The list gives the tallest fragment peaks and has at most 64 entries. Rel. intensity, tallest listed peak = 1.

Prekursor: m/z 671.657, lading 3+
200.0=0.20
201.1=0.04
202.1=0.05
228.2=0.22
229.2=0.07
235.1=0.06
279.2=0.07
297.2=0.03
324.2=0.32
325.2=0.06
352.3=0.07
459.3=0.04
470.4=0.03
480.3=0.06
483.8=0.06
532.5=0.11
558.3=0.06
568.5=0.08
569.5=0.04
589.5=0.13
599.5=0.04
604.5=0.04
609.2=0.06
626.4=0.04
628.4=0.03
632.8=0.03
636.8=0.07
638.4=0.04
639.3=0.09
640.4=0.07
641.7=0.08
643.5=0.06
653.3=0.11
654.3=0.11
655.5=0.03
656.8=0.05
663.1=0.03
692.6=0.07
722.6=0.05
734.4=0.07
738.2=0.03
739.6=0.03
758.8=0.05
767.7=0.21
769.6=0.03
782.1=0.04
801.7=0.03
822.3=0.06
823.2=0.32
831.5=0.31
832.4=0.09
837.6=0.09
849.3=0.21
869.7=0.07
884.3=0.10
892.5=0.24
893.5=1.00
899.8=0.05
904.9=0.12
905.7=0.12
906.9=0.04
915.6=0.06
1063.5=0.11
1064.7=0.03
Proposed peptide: [+57.0215]-FFQEEVIPHHTEWEK, probable, 90%
Elemental formula: C94H129N23O27; Calculated monoisotopic mass: 2011.9428 Da; Intensity explained: 24%; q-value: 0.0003; Order not shown by the fragments: E4-V6, P8-H10, T11-W13, E14-K15
Fragment ions:
200.0=0.20 ?
201.1=0.04 ?
202.1=0.05 ?
228.2=0.22 ?
229.2=0.07 ?
235.1=0.06 ?
279.2=0.07 ?
297.2=0.03 ?
324.2=0.32 a2+
325.2=0.06 ?
352.3=0.07 b2+
459.3=0.04 ?
470.4=0.03 ?
480.3=0.06 b3+
483.8=0.06 ?
532.5=0.11 y8++
558.3=0.06 ?
568.5=0.08 ?
569.5=0.04 ?
589.5=0.13 ?
599.5=0.04 ?
604.5=0.04 ?
609.2=0.06 ?
626.4=0.04 ?
628.4=0.03 ?
632.8=0.03 ?
636.8=0.07 ?
638.4=0.04 ?
639.3=0.09 ?
640.4=0.07 ?
641.7=0.08 ?
643.5=0.06 ?
653.3=0.11 ?
654.3=0.11 ?
655.5=0.03 ?
656.8=0.05 ?
663.1=0.03 ?
692.6=0.07 y5+
722.6=0.05 ?
734.4=0.07 ?
738.2=0.03 ?
739.6=0.03 ?
758.8=0.05 ?
767.7=0.21 y12++ or b12-H2O++
769.6=0.03 ?
782.1=0.04 ?
801.7=0.03 ?
822.3=0.06 ?
823.2=0.32 ?
831.5=0.31 y13++
832.4=0.09 ?
837.6=0.09 b6+
849.3=0.21 ?
869.7=0.07 b13++
884.3=0.10 ?
892.5=0.24 ?
893.5=1.00 ?
899.8=0.05 ?
904.9=0.12 y14++
905.7=0.12 ?
906.9=0.04 ?
915.6=0.06 ?
1063.5=0.11 y8+
1064.7=0.03 y8+ isotope

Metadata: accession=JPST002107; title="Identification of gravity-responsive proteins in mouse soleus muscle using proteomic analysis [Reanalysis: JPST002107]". The sample derives from Mus musculus. Sample details: strain: C57BL/6J; material: soleus muscle; treatment: spaceflight. The proteins were cleaved with trypsin. Instrument: LTQ Orbitrap Elite. Low-resolution MS/MS; allow 0.5 m/z on fragment masses.